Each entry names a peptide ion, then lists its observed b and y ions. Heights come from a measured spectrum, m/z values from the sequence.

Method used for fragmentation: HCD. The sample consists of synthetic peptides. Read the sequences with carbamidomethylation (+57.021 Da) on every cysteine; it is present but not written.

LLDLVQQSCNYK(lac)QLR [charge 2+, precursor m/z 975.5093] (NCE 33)
```
893.484 [13] y6,
779.441 [9] y5,
616.378 [14] y4,
455.286 [13] b4,
416.262 [15] y3,
342.202 [100] b3,
288.203 [11] y2,
227.175 [20] b2,
175.119 [16] y1
```

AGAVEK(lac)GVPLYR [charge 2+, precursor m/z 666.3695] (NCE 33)
```
1132.636 [8] y9,
1033.568 [72] y8,
904.525 [56] y7,
704.409 [100] y6,
685.352 [3] b7,
647.388 [9] y5,
628.330 [3] b6,
548.319 [92] y4,
517.287 [2] y8^2,
452.766 [2] y7^2,
451.266 [4] y3,
428.214 [3] b5,
338.182 [7] y2,
299.171 [12] b4,
200.103 [46] b3,
175.119 [34] y1,
129.066 [12] b2
```

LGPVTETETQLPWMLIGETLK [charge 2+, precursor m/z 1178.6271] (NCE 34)
```
1990.020 [4] y17,
1888.973 [4] y16,
1759.930 [6] y15,
1658.882 [6] y14,
1529.840 [10] y13,
1428.792 [8] y12,
1300.733 [22] y11,
1187.649 [100] y10,
1169.605 [13] b11,
1090.597 [6] y9,
1056.521 [8] b10,
928.462 [6] b9,
904.517 [13] y8,
827.415 [10] b8,
773.477 [22] y7,
698.372 [9] b7,
660.393 [17] y6,
597.324 [4] b6,
547.309 [39] y5,
490.287 [4] y4,
468.282 [6] b5,
367.234 [6] b4,
361.245 [7] y3,
268.166 [14] b3,
260.197 [8] y2,
171.113 [3] b2,
147.113 [6] y1
```

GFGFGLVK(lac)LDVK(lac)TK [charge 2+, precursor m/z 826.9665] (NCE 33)
```
1448.836 [9] y12,
1391.814 [4] y11,
1244.746 [58] y10,
1187.725 [19] y9,
1074.641 [79] y8,
975.572 [100] y7,
878.477 [2] b8,
775.456 [56] y6,
678.361 [3] b7,
662.372 [44] y5,
594.366 [1] y9^2,
579.293 [7] b6,
547.345 [36] y4,
537.824 [4] y8^2,
488.290 [4] y7^2,
466.208 [6] b5,
448.277 [49] y3,
409.187 [4] b4,
262.119 [53] b3,
248.160 [18] y2,
205.097 [35] b2,
147.113 [10] y1
```